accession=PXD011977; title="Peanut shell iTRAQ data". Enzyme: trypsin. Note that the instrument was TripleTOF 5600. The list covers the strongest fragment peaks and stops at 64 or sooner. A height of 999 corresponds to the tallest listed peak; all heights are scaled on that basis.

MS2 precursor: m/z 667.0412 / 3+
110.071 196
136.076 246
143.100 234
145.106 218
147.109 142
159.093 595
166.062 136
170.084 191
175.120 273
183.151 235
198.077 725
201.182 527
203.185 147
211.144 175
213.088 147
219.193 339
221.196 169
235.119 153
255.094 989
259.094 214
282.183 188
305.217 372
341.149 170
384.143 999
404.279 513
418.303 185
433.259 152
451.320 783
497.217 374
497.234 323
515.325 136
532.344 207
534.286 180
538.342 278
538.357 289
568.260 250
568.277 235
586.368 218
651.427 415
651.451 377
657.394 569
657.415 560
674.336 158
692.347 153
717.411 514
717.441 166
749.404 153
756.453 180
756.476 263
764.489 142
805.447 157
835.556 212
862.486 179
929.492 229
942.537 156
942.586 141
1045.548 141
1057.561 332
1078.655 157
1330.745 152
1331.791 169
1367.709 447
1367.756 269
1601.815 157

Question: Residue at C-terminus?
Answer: It is arginine (R).

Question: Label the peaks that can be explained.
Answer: {"159.093": "immonium W", "175.120": "y(1)", "404.279": "b(1)", "515.325": "y(4)", "532.344": "b(2)", "586.368": "y(5)", "657.415": "y(6)", "717.411": "b(4)", "756.476": "y(7)", "929.492": "b(6)", "942.537": "y(8)", "1057.561": "b(7)"}

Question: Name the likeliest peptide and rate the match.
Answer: [iTRAQ8plex]-VQANPDQWVAAVQLR (very strong, 99%)